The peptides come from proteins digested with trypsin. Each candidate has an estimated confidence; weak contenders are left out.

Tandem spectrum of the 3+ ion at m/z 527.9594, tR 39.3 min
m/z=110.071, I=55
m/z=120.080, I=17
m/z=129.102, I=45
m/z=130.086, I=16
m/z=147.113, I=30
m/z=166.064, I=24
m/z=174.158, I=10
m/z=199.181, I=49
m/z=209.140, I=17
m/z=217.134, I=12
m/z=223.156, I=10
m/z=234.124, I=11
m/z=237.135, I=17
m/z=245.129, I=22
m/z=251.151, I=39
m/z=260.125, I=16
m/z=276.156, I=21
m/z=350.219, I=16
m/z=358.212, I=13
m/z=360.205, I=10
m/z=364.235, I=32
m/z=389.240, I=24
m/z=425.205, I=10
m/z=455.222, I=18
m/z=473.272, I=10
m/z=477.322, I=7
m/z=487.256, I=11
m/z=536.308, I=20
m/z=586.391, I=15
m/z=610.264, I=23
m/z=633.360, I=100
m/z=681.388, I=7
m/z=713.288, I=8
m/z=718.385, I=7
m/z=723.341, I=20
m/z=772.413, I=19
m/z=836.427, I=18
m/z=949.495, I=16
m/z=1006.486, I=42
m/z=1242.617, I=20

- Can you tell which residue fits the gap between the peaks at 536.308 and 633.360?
  Observed difference: 97.052. Matching residue: proline (P). Residue mass: 97.053.

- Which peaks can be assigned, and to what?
  633.360: y5
110.071: H immonium
199.181: a2
129.102: y1-H2O
1006.486: y9
251.151: internal-IH
364.235: internal-LIH
147.113: y1
389.240: y3
245.129: internal-PF
276.156: y2
1242.617: y11
536.308: y4
209.140: internal-HV-CO
120.080: F immonium
237.135: internal-HV
130.086: y1-NH3
350.219: internal-IHV
358.212: internal-PFL
217.134: internal-PF-CO
487.256: internal-PFLE
223.156: internal-IH-CO
477.322: b4
718.385: b13 2+

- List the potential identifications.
  ILIHVGSNDPFLEK [very high]

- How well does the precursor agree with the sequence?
  With a calculated m/z of 527.9594, the error comes to +0.1 ppm.